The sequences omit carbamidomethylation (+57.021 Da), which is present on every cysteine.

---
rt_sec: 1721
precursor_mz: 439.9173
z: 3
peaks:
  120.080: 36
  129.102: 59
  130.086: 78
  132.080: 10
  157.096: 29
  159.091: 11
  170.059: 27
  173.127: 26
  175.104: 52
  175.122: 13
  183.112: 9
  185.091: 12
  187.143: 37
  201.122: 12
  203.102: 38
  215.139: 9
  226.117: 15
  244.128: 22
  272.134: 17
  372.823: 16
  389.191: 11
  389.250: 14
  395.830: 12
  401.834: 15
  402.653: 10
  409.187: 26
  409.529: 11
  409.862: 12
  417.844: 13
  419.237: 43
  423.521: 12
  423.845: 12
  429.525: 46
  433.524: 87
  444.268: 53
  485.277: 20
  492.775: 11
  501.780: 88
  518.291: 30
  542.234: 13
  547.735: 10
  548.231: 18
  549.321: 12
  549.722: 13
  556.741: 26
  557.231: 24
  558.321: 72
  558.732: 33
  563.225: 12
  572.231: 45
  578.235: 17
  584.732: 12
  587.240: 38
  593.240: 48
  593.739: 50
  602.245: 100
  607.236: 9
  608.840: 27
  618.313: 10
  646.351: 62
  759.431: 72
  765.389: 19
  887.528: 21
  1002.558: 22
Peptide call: TTIDKLQETIR
Assignment confidence: almost certain, 99%
PTMs: none | Chemical formula: C56H100N16O20 | Order taken from the database: T9-I10
Fragment ions: y1 at 175.122; b2-H2O at 185.091; b2 at 203.102; y3 at 389.250; y7²⁺ at 444.268; y8-H2O²⁺ at 492.775; y8²⁺ at 501.780; y4 at 518.291; y9-H2O²⁺ at 549.321; y9²⁺ at 558.321; y10²⁺ at 608.840; y5 at 646.351; y6 at 759.431; y7 at 887.528; y8 at 1002.558

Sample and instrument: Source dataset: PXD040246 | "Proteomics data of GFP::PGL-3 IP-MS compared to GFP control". The sample was prepared from Caenorhabditis elegans. Sample details: material: embryos; treatment: heat stress (26 °C); extract: GFP-Trap immunoprecipitation. Cleavage enzyme: trypsin. Acquisition: HCD on Orbitrap Exploris 480.